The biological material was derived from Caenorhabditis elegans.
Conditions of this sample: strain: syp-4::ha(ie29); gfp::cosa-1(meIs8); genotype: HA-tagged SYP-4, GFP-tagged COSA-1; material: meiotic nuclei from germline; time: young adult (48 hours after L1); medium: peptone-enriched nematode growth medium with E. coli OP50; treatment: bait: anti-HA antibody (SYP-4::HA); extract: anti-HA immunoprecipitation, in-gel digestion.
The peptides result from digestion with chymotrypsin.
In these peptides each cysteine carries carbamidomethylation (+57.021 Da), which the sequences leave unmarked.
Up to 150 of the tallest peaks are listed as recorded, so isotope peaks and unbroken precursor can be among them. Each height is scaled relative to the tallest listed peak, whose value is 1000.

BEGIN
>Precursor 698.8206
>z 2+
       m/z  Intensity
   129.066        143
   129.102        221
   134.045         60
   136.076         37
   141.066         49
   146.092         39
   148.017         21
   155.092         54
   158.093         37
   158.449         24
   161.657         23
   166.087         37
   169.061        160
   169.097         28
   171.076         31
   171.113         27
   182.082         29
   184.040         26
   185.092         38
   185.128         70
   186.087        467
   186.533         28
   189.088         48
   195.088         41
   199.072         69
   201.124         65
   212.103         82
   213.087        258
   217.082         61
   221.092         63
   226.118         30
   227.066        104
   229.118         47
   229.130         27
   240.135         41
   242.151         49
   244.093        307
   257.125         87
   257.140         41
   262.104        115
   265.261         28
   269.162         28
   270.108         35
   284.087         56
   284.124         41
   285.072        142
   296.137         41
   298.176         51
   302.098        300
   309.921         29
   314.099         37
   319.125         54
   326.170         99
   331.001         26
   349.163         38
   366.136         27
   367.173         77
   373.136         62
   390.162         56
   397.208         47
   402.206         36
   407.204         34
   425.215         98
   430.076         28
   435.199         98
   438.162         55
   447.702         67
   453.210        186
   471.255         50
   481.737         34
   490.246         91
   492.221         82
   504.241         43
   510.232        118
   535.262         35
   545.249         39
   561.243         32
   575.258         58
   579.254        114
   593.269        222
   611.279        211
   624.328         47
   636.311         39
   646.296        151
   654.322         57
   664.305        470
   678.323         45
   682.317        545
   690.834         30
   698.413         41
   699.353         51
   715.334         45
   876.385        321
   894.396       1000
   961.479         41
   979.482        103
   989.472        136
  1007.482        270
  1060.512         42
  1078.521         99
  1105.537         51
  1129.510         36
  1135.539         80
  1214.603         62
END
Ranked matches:
1. ESVHGTAPDIAGQD (prob. 0.99)
Modified residues: none; Molecular formula: C57H89N17O24; Theoretical neutral mass: 1395.6266 Da; Backbone bonds with an ion: 10 of 13; Specificity: one end was not made by the enzyme; Stretches of unproven order: E1-S2, V3-H4, P8-D9
Fragment ions: 134.045 = y1, 262.104 = y2, 319.125 = y3, 390.162 = y4, 715.334 = y7, 217.082 = b2, 453.210 = b4, 510.232 = b5, 611.279 = b6, 682.317 = b7, 894.396 = b9, 447.702 = b9^2, 1007.482 = b10, 504.241 = b10^2, 1078.521 = b11, 1135.539 = b12, 244.093 = y2-18, 302.098 = y3-17, 373.136 = y4-17, 199.072 = b2-18, 435.199 = b4-18, 492.221 = b5-18, 593.269 = b6-18, 664.305 = b7-18, 876.385 = b9-18, 989.472 = b10-18, 1060.512 = b11-18, 189.088 = a2, 425.215 = a4, 654.322 = a7, 979.482 = a10, 129.066 = internal AG, 158.093 = internal GQ-28, 169.097 = internal AP, 185.092 = internal PD-28, 185.128 = internal IA, 186.087 = internal GQ, 195.088 = internal HG, 201.124 = internal DI-28, 213.087 = internal PD, 229.118 = internal DI, 242.151 = internal IAG, 257.125 = internal AGQ, 284.124 = internal APD, 296.137 = internal HGT, 326.170 = internal PDI, 367.173 = internal HGTA, 397.208 = internal APDI